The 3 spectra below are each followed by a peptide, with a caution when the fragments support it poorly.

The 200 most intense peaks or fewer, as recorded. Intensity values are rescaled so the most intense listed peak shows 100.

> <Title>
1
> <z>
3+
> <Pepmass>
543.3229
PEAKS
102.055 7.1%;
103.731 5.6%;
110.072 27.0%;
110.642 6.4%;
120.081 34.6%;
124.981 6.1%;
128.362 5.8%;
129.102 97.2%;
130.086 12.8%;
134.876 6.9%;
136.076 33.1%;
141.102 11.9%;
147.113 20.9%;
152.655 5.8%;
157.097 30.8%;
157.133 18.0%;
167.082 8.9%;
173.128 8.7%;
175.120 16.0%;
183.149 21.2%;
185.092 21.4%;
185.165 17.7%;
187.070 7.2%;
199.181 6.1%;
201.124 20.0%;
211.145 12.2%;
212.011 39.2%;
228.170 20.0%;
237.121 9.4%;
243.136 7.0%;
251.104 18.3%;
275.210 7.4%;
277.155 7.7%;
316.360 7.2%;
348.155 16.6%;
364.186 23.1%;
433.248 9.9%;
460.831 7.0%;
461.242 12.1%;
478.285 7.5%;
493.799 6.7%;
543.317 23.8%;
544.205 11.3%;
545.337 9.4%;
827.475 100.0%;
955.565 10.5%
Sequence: IPSYLVKPGQTIGVR [0.85]
Mods: none | Matched intensity: 33% | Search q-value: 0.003 | Precursor neutral mass: 1626.947 Da
Interpreted peaks:
136.08 immonium Y
175.12 y1
183.15 a2
211.15 b2
348.16 int. PSY
364.19 int. SYL
433.25 a4
461.24 b4
478.29 b9 2+
545.34 y5
827.48 y8
955.57 b9

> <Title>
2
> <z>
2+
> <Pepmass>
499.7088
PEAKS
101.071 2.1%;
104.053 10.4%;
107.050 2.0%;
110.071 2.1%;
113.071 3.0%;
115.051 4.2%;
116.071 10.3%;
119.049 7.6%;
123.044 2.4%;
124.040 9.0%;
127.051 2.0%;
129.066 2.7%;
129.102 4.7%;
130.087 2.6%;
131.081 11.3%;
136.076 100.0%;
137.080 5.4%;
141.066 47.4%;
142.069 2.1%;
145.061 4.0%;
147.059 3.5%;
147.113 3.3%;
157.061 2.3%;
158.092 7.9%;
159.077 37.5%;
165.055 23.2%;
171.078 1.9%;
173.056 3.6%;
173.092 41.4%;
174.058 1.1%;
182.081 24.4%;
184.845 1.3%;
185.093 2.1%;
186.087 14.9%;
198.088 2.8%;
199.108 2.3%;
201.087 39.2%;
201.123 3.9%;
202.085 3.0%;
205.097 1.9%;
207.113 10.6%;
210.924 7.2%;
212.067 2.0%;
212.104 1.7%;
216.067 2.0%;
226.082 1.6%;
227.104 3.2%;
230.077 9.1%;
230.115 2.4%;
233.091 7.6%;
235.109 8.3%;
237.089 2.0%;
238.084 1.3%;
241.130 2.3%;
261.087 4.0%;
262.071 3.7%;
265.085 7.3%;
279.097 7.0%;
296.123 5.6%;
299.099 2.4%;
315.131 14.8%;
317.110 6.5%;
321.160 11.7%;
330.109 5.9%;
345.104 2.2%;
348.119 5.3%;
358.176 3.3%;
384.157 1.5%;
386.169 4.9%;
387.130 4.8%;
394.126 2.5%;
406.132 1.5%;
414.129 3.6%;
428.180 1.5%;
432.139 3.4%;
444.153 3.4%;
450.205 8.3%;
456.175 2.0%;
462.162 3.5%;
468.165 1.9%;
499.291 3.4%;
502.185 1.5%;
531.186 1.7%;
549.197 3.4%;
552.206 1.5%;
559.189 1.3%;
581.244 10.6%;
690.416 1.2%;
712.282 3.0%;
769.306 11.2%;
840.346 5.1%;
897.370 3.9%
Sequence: none found
Precursor neutral mass: 997.403 Da

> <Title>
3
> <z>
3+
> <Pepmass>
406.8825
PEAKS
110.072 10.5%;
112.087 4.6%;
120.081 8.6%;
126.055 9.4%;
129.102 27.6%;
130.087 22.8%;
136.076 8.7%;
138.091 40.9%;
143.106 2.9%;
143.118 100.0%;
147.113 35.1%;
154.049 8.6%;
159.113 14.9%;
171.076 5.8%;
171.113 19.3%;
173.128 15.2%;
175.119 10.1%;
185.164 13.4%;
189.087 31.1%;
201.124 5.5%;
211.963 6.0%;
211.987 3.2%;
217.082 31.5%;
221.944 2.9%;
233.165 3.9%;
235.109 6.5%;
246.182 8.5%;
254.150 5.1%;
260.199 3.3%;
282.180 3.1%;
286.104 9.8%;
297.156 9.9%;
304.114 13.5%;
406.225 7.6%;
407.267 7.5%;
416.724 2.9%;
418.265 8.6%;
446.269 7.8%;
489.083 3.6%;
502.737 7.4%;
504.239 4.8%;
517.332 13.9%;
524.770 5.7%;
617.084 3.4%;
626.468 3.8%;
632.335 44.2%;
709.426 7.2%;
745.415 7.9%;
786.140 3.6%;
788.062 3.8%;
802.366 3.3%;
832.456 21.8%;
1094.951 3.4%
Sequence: AVSESLGEE(+14.02)RK [0.45]; AVSESLGEER(+14.02)K [0.40]
Positional isomers that this scan does not fully resolve.
Precursor neutral mass: 1217.626 Da
Interpreted peaks (top candidate):
112.09 immonium R-NH3
129.10 y1-H2O
130.09 y1-NH3
143.12 a2
147.11 y1
171.11 b2
173.13 int. SL-CO
189.09 int. SE-CO
201.12 int. SL
217.08 int. SE
286.10 int. SES-H2O
304.11 int. SES
416.72 y7 2+
446.27 y3
524.77 y9 2+
632.34 y5
745.42 y6
832.46 y7

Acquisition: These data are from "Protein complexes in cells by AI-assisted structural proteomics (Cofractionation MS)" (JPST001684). The sample originates from Bacillus subtilis subsp. subtilis str. 168. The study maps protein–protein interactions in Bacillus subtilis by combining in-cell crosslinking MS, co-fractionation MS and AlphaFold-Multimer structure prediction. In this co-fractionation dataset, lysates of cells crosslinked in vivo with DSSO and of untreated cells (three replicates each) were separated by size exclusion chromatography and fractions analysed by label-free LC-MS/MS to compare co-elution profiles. The protease used was trypsin. The peptides were measured on Q Exactive.